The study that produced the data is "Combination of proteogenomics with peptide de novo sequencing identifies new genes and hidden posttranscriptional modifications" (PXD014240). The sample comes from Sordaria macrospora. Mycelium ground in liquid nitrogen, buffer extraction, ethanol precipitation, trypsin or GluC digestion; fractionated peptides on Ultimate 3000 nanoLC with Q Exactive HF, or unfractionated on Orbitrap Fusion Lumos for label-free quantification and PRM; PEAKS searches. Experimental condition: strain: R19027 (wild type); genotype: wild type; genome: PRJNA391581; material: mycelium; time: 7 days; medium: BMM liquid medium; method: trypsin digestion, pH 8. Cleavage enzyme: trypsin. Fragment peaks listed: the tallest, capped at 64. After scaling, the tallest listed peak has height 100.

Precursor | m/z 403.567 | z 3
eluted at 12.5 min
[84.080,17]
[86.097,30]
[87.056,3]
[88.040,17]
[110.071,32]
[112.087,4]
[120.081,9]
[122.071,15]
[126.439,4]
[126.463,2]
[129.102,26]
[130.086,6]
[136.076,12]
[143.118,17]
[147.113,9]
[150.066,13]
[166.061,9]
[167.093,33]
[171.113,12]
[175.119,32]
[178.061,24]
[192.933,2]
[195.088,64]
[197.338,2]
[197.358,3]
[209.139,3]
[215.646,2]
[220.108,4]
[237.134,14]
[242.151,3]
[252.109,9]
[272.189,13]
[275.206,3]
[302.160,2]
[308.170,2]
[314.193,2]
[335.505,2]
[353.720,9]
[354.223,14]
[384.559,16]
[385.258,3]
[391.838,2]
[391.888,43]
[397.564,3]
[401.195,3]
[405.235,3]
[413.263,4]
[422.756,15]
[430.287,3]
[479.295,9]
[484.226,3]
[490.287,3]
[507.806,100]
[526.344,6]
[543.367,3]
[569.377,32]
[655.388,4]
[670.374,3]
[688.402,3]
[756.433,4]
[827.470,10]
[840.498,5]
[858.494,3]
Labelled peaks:
175.119  y1
430.287  y3
215.646  y3++
543.367  y4
272.189  y4++
422.756  y7++
479.295  y8++
507.806  y9++
384.559  y10+++
195.088  b2
252.109  b3
314.193  y2-NH3
413.263  y3-NH3
526.344  y4-NH3
655.388  y5-NH3
756.433  y6-NH3
827.470  y7-NH3
167.093  a2
397.564  precursor-H2O+++
143.118  internal-GI-CO
171.113  internal-GI
242.151  internal-GIA
308.170  internal-HGI
86.097  L/I immonium
110.071  H immonium
112.087  R-NH3 immonium
Best candidate: GHGIATELVRR
How sure: high, 99%
Runners-up: -
Modifications: none | Molecular formula: C51H89N19O15 | Calculated mass: 1207.6786 Da | Share of listed intensity explained: 57% | From protein: N-acetyltransferase domain-containing protein (SMACR_08307, A0A8S8ZJC6) | Location: 113-123 | Residues the ladder does not order: A5-E7, V9-R10